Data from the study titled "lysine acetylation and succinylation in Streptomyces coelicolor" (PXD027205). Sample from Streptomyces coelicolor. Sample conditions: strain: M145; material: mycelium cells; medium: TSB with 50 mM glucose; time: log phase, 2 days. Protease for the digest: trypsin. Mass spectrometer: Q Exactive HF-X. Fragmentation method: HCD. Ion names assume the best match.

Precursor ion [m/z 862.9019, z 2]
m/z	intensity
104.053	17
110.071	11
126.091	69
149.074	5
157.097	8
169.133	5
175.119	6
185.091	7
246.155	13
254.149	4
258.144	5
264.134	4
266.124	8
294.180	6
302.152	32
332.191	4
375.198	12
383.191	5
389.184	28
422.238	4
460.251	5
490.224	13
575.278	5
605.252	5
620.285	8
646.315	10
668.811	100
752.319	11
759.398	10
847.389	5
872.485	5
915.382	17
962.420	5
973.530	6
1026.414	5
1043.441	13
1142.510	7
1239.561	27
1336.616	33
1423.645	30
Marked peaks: 175.12 [y1]; 246.16 [y2]; 375.20 [y3]; 490.22 [y4]; 605.25 [y5]; 752.32 [y6]; 915.38 [y7]; 1043.44 [y8]; 1142.51 [y9]; 1239.56 [y10]; 620.29 [y10²⁺]; 1336.62 [y11]; 668.81 [y11²⁺]; 1423.65 [y12]; 302.15 [b2]; 389.18 [b3]; 1026.41 [y8-NH3]; 157.10 [internal SP-CO]; 185.09 [internal SP]; 258.14 [internal K(ac)S]; 294.18 [internal PPV]; 422.24 [internal PPVQ]; 104.05 [immonium M]; 126.09 [immonium K(ac)-NH3]
Candidate: MK(ac)SPPVQYFDDEAR
Confidence: 0.99
Modifications: acetylation on K2 | Elemental formula: C76H113N19O25S | Monoisotopic mass: 1723.7876 Da | Taxon: Streptomyces coelicolor | Measured neutral mass: 1723.789 Da | Termini: one end was not made by the enzyme | Residues whose order the peaks leave open: M1-K2